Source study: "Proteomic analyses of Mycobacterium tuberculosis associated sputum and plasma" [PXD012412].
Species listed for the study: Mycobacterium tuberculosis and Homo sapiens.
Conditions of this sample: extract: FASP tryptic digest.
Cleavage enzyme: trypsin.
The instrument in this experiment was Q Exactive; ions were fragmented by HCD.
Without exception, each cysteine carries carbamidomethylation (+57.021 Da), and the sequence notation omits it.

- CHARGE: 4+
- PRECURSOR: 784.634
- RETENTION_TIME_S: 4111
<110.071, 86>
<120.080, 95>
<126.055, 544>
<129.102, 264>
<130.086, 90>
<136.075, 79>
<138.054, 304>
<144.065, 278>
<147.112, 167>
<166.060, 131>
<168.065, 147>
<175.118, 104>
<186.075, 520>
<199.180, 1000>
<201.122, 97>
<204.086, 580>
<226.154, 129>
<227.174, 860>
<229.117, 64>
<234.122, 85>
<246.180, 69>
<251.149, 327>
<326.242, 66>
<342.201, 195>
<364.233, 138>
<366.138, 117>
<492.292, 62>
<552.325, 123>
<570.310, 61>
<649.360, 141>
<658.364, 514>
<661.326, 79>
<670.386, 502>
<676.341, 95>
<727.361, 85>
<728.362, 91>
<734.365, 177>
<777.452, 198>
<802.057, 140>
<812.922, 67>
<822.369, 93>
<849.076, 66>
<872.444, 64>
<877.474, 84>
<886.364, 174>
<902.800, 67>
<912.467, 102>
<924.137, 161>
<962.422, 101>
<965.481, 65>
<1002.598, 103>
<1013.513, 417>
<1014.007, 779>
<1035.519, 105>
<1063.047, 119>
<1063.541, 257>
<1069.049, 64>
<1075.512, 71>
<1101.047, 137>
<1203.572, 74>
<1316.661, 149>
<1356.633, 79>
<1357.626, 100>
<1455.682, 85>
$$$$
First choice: unidentified
Precursor neutral mass: 3134.507 Da